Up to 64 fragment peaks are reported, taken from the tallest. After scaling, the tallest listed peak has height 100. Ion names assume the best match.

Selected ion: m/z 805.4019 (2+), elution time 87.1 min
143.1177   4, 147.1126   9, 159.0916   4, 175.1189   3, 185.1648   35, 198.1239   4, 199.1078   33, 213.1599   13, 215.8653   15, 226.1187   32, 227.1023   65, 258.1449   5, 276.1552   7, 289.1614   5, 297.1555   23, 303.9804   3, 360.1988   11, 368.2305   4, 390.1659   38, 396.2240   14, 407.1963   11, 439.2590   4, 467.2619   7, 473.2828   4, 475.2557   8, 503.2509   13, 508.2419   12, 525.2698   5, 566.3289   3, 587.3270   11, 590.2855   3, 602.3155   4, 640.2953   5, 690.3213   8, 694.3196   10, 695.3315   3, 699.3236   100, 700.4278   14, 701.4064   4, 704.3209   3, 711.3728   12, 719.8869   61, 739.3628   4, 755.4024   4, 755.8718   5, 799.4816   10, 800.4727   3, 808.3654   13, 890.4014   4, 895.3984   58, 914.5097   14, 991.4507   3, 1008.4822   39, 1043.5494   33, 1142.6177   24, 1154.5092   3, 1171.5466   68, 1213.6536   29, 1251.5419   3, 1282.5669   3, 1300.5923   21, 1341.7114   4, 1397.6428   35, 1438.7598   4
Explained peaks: y1 = 147.1126; y2 = 276.1552; y3 = 407.1963; y4 = 508.2419; y5 = 694.3196; y6 = 808.3654; y7 = 895.3984; y8 = 1008.4822; y9 = 1171.5466; y10 = 1300.5923; y11 = 1397.6428; y11(2+) = 699.3236; y12(2+) = 755.8718; b2 = 213.1599; b4 = 439.2590; b5 = 602.3155; y2-18 = 258.1449; y3-17 = 390.1659; y8-17 = 991.4507; y9-17 = 1154.5092; y10-18 = 1282.5669; y11-18(2+) = 690.3213; a2 = 185.1648; PE-28 internal = 199.1078; PE internal = 227.1023; LPEY internal = 503.2509; PEYLS internal = 590.2855; PEYLSN internal = 704.3209; imm(W) = 159.0916
Plausible peptides:
#1 VLPEYLSNWTMEK [0.99]
Modifications: none
Error: +2.2 ppm
Backbone bonds with an ion: 12 of 12
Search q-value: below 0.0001
Taxon: Bos taurus
Order not fixed by the main ion series: none
Probably co-isolated: VAPQAVEDVLNIANR (2+, m/z 804.94): y1 = 175.1189; y2 = 289.1614; y3 = 360.1988; b4 = 396.2240; b5 = 467.2619; y4 = 473.2828; b6 = 566.3289; y5 = 587.3270; y7 = 799.4816; y8 = 914.5097; y9 = 1043.5494; y10 = 1142.6177; y11 = 1213.6536; y12 = 1341.7114; y13 = 1438.7598

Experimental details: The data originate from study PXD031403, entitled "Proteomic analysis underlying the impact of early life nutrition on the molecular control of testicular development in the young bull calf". The sample was sourced from Bos taurus. Recorded for this sample: material: testes parenchyma. Cleavage enzyme: trypsin. Instrument = Q Exactive; fragmentation = HCD.